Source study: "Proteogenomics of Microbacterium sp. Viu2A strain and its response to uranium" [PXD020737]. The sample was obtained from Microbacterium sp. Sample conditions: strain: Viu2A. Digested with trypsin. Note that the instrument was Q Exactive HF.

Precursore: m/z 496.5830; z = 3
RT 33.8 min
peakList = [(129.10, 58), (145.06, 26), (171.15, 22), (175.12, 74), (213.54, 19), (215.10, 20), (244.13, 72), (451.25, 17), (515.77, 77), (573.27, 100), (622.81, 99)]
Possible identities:
1) SGVVDEAYGAAHRR	probable
Mods: none | Calculated mass: 1486.7277 Da | Precursor mass error: -0.3 ppm | Explained intensity: 83% | Bond coverage: 6 of 13
Peak labels: 145.06: b2, 175.12: y1, 215.10: int(VD), 244.13: b3, 451.25: y8++, 515.77: y9++, 573.27: y10++, 622.81: y11++